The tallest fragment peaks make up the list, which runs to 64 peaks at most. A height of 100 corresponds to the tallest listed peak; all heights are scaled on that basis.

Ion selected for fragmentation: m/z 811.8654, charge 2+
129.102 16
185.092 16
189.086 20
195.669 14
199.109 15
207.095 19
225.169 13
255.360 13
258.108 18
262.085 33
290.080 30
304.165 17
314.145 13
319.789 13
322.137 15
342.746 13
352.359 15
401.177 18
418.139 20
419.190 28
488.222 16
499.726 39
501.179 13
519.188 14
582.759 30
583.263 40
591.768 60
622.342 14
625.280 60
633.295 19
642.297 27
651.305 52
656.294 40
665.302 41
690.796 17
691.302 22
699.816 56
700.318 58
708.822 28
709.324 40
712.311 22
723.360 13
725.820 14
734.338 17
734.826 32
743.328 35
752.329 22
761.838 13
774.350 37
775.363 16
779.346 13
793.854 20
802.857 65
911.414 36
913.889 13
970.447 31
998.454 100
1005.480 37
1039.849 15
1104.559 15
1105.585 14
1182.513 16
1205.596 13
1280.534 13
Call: C[+57.0215]EQTVRHSPSFSST [0.99]
Calculated mass: 1621.7155 Da
Share of listed intensity explained: 69%
Neutral mass: 1621.716 Da
Order taken from the database: C1-E2, P9-S10
Fragment ions:
* 185.092 = int. SP
* 189.086 = y2-H2O
* 207.095 = y2
* 258.108 = int. EQ
* 262.085 = a2
* 290.080 = b2
* 322.137 = int. SFS
* 418.139 = b3
* 419.190 = int. SPSF
* 499.726 = b8++
* 501.179 = b4-H2O
* 519.188 = b4
* 582.759 = b10-H2O++
* 583.263 = b10-NH3++
* 591.768 = b10++
* 625.280 = y6
* 656.294 = b11-H2O++
* 665.302 = b11++
* 699.816 = b12-H2O++
* 700.318 = b12-NH3++
* 708.822 = b12++
* 709.324 = b12++ isotope
* 712.311 = y7
* 743.328 = b13-H2O++
* 752.329 = b13++
* 774.350 = b6
* 802.857 = p-H2O++
* 911.414 = b7
* 970.447 = a8
* 998.454 = b8
* 1005.480 = y9
* 1104.559 = y10
* 1182.513 = b10
* 1205.596 = y11

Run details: Acquired with HCD fragmentation. Origin: chemical peptide synthesis.